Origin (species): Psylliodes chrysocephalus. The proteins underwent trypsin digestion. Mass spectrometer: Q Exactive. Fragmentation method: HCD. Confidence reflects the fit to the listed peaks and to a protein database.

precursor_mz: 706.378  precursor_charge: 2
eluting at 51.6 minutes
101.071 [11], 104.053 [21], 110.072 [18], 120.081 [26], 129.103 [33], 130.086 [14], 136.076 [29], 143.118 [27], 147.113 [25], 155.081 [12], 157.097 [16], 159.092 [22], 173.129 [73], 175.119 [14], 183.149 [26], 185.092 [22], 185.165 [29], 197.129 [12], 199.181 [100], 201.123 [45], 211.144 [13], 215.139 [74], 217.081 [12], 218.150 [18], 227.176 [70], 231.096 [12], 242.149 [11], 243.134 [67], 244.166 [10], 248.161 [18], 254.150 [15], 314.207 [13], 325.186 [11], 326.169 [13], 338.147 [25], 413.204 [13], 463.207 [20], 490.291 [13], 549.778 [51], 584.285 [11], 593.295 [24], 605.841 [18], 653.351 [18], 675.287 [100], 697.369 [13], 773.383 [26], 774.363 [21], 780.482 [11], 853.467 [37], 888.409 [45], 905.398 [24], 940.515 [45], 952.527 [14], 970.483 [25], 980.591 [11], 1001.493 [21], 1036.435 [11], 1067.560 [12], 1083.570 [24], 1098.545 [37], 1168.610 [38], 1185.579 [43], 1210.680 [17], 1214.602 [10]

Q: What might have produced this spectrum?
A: LISPIDSGFTYAK
Estimated probability: 0.99
Alternatives: nothing close

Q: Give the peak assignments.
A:
120.081	imm. F
129.103	y1-H2O
130.086	y1-NH3
136.076	imm. Y
147.113	y1
199.181	a2
201.123	y2-NH3
218.150	y2
227.176	b2
314.207	b3
326.169	int(PID)
413.204	int(SPID)
549.778	y10++
584.285	y11-H2O++
593.295	y11++
697.369	precursor-H2O++
773.383	y7
888.409	y8
1001.493	y9
1098.545	y10
1185.579	y11